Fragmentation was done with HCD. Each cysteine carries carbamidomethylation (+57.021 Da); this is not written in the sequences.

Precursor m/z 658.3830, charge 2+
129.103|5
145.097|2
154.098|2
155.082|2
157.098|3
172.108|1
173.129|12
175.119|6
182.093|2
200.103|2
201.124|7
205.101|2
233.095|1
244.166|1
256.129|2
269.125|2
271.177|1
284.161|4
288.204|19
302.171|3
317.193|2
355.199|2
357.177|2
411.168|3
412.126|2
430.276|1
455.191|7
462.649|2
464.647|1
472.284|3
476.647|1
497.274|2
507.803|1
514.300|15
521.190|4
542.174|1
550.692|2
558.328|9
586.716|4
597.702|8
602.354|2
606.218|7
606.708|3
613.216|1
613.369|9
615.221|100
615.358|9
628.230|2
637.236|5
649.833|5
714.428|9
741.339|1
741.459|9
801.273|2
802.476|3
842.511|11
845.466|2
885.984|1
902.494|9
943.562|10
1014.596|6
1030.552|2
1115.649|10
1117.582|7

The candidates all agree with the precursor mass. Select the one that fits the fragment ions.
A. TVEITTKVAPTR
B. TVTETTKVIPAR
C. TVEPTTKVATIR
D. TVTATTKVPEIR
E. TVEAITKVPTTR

Chosen: D (TVTATTKVPEIR).

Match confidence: confident
Ions assigned: y2 = 288.204, y4 = 514.300, a2 = 173.129, y7 = 842.511, y10 = 1115.649, y8 = 943.562, y5 = 613.369, y10 2+ = 558.328, y6 = 741.459, b2 = 201.124, y1 = 175.119, y9 = 1014.596, b3-H2O = 284.161, b8 = 802.476, b3 = 302.171, y8 2+ = 472.284, b4-H2O = 355.199, y4-NH3 = 497.274, y2-NH3 = 271.177, y9 2+ = 507.803